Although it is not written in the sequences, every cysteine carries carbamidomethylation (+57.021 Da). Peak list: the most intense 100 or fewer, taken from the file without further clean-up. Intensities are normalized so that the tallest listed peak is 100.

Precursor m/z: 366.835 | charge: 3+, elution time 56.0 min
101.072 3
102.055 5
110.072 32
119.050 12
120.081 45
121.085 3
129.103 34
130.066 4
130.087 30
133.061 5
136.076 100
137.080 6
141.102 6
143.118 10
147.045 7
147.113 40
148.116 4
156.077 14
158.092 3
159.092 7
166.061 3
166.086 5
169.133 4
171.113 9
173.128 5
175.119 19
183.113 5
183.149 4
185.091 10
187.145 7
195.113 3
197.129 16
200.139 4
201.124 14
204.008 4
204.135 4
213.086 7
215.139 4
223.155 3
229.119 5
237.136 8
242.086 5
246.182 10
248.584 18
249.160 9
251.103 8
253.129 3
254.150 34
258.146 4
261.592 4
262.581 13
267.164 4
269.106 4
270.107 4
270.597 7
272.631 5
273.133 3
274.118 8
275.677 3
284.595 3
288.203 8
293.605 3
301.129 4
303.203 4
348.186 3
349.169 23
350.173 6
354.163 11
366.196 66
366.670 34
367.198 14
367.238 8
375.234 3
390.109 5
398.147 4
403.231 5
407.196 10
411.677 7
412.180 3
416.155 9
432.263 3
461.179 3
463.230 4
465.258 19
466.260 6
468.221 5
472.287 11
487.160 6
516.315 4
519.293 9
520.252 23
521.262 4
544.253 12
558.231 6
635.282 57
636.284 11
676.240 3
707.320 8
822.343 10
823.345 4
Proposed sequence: YLDYHMEK (99%)
PTMs: none
Formula: C50H71N11O15S
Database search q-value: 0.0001
Observed mass: 1097.483 Da
Residues the ladder does not order: M6-E7
Ions assigned: [(136.076, "imm Y"), (147.113, "y1"), (129.103, "y1-H2O"), (110.072, "imm H"), (130.087, "y1-NH3"), (544.253, "y4"), (354.163, "y5++"), (407.196, "y3"), (822.343, "y6"), (416.155, "internal-DYH"), (249.160, "a2"), (707.320, "y5"), (411.677, "y6++"), (137.080, "imm Y 13C"), (272.631, "y4++"), (102.055, "imm E"), (468.221, "y7++"), (823.345, "y6 13C"), (258.146, "y2-H2O"), (130.066, "y2-NH3++"), (398.147, "internal-HME"), (148.116, "y1 13C"), (273.133, "y4++ 13C"), (412.180, "y6++ 13C")]

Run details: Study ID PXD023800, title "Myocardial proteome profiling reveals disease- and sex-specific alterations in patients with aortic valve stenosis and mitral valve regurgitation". Sampled organism(s): Homo sapiens. Sample conditions: run type: pooled QC; method: Q Exactive HF-X, label-free data-dependent acquisition, unfractionated. Proteolysis was carried out with trypsin. The technique used to fragment the peptides was HCD.